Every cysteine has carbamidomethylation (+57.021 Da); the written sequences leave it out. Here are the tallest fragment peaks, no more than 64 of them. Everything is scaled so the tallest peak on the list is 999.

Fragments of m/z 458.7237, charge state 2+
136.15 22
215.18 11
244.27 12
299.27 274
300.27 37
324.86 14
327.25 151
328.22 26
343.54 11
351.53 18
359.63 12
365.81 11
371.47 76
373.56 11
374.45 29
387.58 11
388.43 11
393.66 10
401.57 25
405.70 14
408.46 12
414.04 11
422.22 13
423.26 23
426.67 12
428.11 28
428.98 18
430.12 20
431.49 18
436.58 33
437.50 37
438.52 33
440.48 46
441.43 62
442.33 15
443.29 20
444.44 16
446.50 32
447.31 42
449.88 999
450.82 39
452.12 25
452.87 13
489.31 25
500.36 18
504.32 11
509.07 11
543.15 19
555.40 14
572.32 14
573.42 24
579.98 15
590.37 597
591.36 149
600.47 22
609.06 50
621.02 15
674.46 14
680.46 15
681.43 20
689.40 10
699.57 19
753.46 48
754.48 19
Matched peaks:
a2 299.27
b2 327.25
b3 428.11
precursor-18^2 449.88
y4 489.31
y5-17 573.42
y5 590.37
y5 isotope 591.36
Best hit: YYTDLNK, probability 95%
PTMs: none; Molecular formula: C42H61N9O14; Mass error: -1.0 ppm; Cleavages seen: 2 of 6; Source protein: Synaptophysin (CGI_10015678, K1RPP1); Position in protein: 1137-1143; Neutral mass: 915.433 Da; Order not fixed by the main ion series: D4-K7

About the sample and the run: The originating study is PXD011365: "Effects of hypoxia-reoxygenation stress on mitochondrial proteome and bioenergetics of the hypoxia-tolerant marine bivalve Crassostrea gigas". Sample organism: Magallana gigas. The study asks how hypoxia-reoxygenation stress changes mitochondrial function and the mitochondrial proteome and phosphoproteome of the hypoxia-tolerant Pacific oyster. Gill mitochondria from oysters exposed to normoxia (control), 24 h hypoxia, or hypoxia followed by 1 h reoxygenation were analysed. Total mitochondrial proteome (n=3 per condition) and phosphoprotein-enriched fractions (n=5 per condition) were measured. Sample conditions: material: gill mitochondria; extract: phosphoprotein-enriched mitochondrial proteins. Digestion: trypsin. Low-resolution MS/MS; allow 0.5 m/z on fragment masses.